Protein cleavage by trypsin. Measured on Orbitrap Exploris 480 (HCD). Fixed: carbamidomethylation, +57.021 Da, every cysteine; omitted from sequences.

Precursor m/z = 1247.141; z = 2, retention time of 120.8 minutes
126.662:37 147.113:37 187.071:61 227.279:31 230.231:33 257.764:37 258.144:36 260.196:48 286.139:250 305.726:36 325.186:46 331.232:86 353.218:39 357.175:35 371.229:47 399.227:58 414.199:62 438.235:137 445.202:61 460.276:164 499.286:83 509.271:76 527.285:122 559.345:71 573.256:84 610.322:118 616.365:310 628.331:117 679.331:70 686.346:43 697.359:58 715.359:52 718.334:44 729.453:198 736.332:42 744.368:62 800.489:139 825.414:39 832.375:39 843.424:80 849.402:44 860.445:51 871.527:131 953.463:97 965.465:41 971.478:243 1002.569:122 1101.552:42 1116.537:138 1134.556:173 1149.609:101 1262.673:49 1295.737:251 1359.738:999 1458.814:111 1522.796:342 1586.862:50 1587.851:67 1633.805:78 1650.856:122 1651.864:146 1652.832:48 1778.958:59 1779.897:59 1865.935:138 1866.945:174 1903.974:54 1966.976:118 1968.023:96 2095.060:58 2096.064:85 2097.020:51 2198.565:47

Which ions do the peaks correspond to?
147.113 y1 +K | 260.196 y2 +I | 331.232 y3 +A | 460.276 y4 +E | 559.345 y5 +V | 616.365 y6 +G | 729.453 y7 +L | 800.489 y8 +A | 871.527 y9 +A | 1002.569 y10 +M | 1149.609 y11 +M(+15.99) | 1262.673 y12 +L | 1359.738 y13 +P | 1522.796 y14 +Y | 1650.856 y15 +Q | 1865.935 y17 +SQ | 1966.976 y18 +T | 2095.060 y20 +GA | 187.071 b2 +EG | 286.139 b3 +V | 399.227 b4 +I | 527.285 b6 +GA | 628.331 b7 +T | 715.359 b8 +S | 843.424 b9 +Q | 971.478 b10 +Q | 1134.556 b11 +Y | 1295.737 y13-CH4SO | 1586.862 y15-CH4SO | 1633.805 y15-NH3 | 438.235 b5-H2O | 509.271 b6-H2O | 610.322 b7-H2O | 697.359 b8-H2O | 825.414 b9-H2O | 953.463 b10-H2O | 1116.537 b11-H2O | 258.144 a3 | 371.229 a4 | 499.286 a6 | 357.175 internal GVEA | 445.202 internal TSQQ | 1651.864 y15+i | 1866.945 y17+i | 2096.064 y20+i

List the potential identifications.
EGVIGATSQQYPLM(+15.99)MAALGVEAIK 95%

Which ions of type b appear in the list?
b2, b3, b4, b6, b7, b8, b9, b10 and b11.

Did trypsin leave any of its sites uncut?
None were missed.

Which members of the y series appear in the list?
y1, y2, y3, y4, y5, y6, y7, y8, y9, y10, y11, y12, y13, y14, y15, y17, y18 and y20.

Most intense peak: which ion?
The ion at m/z 1359.738 is y13, corresponding to the last 13 residues (PLMMAALGVEAIK), charge 1+.